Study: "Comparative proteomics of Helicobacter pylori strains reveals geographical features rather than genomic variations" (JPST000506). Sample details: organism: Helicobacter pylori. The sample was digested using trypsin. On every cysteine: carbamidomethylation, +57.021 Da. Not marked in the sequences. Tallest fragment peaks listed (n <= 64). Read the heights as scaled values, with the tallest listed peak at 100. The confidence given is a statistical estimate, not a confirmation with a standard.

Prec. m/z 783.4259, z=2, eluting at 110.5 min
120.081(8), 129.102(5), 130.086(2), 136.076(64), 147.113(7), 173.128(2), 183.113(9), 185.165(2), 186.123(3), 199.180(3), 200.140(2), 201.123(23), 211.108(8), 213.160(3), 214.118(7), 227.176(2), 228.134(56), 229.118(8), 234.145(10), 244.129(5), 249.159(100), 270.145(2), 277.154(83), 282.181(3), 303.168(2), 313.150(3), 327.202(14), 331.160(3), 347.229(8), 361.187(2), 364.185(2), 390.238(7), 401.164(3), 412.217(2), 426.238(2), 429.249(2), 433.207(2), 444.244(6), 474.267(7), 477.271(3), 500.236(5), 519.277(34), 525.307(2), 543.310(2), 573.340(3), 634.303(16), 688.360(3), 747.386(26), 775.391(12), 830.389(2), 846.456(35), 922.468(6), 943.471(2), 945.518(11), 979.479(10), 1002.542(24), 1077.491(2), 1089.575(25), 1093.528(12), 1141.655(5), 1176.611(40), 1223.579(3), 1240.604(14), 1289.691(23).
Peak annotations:
147.113 y1
234.145 y2
347.229 y3
519.277 y5
634.303 y6
747.386 y7
846.456 y8
945.518 y9
1002.542 y10
1089.575 y11
1176.611 y12
1289.691 y13
277.154 b2
390.238 b3
477.271 b4
129.102 y1-H2O
130.086 y1-NH3
444.244 y4-H2O
249.159 a2
173.128 internal LS-CO
183.113 internal LS-H2O
185.165 internal VL-CO
199.180 internal LL-CO
201.123 internal LS
213.160 internal VL
227.176 internal LL
229.118 internal LD
244.129 internal SGV
331.160 internal SSGV
401.164 internal LDGD
136.076 imm(Y)
Possible sequences:
  YLLSSGVVLDGDISK (confidence 99%)
Matched intensity: 73%; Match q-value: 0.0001; Order not fixed by the main ion series: Y1-L2, G11-D12